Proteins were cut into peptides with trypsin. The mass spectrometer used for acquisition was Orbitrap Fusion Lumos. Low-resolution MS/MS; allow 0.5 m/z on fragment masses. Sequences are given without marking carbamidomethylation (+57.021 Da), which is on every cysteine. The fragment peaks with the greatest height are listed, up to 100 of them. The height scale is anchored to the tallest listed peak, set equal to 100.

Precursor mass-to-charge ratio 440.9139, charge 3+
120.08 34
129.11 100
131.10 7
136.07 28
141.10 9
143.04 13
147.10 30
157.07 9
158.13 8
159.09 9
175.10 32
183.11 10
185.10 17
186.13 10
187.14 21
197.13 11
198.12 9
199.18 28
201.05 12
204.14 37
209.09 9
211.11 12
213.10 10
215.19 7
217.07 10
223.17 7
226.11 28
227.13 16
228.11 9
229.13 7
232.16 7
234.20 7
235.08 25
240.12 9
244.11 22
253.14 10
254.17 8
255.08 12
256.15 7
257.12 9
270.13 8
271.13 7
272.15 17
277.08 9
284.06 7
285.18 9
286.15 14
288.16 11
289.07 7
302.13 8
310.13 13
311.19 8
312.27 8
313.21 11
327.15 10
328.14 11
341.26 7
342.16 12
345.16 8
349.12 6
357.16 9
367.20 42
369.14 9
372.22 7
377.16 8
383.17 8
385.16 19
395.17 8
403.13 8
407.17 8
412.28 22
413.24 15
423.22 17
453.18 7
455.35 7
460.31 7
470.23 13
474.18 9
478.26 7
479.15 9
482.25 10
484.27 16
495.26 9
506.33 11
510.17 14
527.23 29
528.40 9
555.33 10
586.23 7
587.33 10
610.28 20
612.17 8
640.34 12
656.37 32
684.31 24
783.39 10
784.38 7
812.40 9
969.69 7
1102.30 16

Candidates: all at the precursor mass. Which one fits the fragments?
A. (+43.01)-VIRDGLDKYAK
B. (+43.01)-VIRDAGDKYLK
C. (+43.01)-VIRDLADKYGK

Answer: C
Looking at matched b and y ions, we get 13 for A, 10 for B and 15 for C.

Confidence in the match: good
Matched peaks:
ion	m/z
y1	147.10
y2	204.14
y3	367.20
y4	495.26
y5	610.28
y6^2+	341.26
y8^2+	455.35
b1	143.04
b3	412.28
b4	527.23
b5	640.34
y1-18	129.11
y2-17	187.14
y3-18	349.12
b3-17	395.17
immonium Y	136.07
b4 M+1	528.40